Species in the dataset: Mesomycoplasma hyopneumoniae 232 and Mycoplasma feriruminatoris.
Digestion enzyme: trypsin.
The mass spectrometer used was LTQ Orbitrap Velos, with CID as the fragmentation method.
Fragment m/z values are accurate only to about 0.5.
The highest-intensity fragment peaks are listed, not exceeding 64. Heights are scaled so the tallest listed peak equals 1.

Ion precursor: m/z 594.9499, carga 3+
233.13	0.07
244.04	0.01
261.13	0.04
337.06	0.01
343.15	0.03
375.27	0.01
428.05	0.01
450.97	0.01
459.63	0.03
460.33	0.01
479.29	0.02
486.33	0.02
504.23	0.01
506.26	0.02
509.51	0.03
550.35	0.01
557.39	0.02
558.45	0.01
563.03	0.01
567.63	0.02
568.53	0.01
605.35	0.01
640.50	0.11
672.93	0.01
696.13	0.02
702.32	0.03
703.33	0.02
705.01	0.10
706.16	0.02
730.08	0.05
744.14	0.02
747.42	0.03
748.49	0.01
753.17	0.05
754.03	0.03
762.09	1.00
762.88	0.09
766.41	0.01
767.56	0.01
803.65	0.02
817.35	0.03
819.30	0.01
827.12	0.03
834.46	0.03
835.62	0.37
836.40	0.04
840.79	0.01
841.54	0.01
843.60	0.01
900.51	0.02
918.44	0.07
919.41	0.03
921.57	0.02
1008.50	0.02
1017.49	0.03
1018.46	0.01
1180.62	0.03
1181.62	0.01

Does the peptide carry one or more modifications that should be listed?
Affirmative: oxidation on M11.

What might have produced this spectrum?
IFNEVYVTDDM(ox)VGHK (firm, 99%)

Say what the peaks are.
[(702.32, "y6"), (817.35, "y7"), (918.44, "y8"), (459.63, "y8 2+"), (1017.49, "y9"), (509.51, "y9 2+"), (1180.62, "y10"), (640.50, "y11 2+"), (705.01, "y12 2+"), (762.09, "y13 2+"), (835.62, "y14 2+"), (557.39, "y14 3+"), (261.13, "b2"), (233.13, "a2"), (919.41, "y8 M+1"), (1018.46, "y9 M+1"), (1181.62, "y10 M+1")]